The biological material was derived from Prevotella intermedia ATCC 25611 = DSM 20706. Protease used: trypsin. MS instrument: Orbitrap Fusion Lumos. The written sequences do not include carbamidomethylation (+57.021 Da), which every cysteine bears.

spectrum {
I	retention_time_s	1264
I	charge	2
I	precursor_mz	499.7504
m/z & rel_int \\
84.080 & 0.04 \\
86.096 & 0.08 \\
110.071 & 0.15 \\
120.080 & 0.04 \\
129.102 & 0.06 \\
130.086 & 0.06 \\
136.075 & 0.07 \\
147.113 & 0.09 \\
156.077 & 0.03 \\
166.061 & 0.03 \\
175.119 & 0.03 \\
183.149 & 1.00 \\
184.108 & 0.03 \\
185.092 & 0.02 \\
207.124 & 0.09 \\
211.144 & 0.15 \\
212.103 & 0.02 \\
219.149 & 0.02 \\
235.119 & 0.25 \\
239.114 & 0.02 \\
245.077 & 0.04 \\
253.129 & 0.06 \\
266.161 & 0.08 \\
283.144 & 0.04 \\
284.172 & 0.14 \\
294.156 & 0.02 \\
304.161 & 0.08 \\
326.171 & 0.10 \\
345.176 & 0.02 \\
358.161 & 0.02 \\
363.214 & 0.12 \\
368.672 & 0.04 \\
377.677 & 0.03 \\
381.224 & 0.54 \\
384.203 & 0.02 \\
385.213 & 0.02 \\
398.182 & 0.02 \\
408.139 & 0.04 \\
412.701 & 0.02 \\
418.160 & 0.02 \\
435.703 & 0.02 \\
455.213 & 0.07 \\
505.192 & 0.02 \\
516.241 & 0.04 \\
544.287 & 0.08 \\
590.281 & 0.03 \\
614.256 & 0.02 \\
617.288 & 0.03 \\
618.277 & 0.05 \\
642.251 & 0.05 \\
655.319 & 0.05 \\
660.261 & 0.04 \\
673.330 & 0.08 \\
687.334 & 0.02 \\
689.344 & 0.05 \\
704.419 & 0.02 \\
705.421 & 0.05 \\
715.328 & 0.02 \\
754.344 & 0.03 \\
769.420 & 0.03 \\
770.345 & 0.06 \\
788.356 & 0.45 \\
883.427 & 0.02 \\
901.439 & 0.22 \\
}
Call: PIDEYPHK
Match confidence: 0.99
Runners-up: none in contention
PTMs: none; Molecular formula: C46H67N11O14; Monoisotopic mass: 997.4869 Da; Mass error: -0.6 ppm; Bond coverage: 7 of 7; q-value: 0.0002; Source protein: Urocanate hydratase (hutU, A0A2A6EE48); Location: 91-98
Annotated peaks:
- y1, 147.113
- y2, 284.172
- y3, 381.224
- y4, 544.287
- y5, 673.330
- y6, 788.356
- y7, 901.439
- b2, 211.144
- b3, 326.171
- b4, 455.213
- b5, 618.277
- b6, 715.328
- y1-H2O, 129.102
- y1-NH3, 130.086
- y2-H2O, 266.161
- y3-H2O, 363.214
- y5-H2O, 655.319
- y6-H2O, 770.345
- y7-H2O, 883.427
- a2, 183.149
- a5, 590.281
- a6, 687.334
- internal-PH-CO, 207.124
- internal-PH, 235.119
- internal-DE, 245.077
- internal-IDE, 358.161
- internal-YPH, 398.182
- internal-DEY, 408.139
- internal-DEYP, 505.192
- immonium K-NH3, 84.080
- immonium L/I, 86.096
- immonium H, 110.071
- immonium Y, 136.075